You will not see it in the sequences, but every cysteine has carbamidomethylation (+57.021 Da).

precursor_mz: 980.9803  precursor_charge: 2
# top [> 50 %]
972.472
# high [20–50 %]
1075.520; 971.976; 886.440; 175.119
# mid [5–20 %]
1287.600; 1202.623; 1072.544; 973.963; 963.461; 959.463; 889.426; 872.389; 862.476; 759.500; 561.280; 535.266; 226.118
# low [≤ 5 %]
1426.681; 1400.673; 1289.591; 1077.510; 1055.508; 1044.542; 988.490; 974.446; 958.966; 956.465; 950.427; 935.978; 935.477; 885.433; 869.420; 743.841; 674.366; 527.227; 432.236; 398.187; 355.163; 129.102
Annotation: 175.119 -> y1, 535.266 -> y4, 889.426 -> y7, 988.490 -> y8, 1075.520 -> y9, 1287.600 -> y11, 1400.673 -> y12, 432.236 -> b3, 561.280 -> b4, 674.366 -> b5, 886.440 -> b7, 1072.544 -> b9, 1426.681 -> b12, 872.389 -> y7-NH3, 869.420 -> b7-NH3, 1055.508 -> b9-NH3, 1044.542 -> a9, 971.976 -> precursor-H2O++, 972.472 -> precursor-NH3++, 226.118 -> int. PQ, 355.163 -> int. PQE
Ranking:
1. QFRELPDSVPQECTVR | 0.99
PTMs: only the fixed ones
Formula: C83H133N25O28S
Calculated monoisotopic mass: 1959.9473 Da
Error: -0.6 ppm
Intensity explained: 78%
Taxon: Homo sapiens
Precursor neutral mass: 1959.946 Da
Order not fixed by the main ion series: Q1-R3, P6-D7, P10-E12, C13-V15

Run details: The sample was sourced from Homo sapiens. Sample conditions: material: cells; extract: HLA class I bound peptides (immunoprecipitation); fraction: SCX fraction 2. Dissociation method: HCD.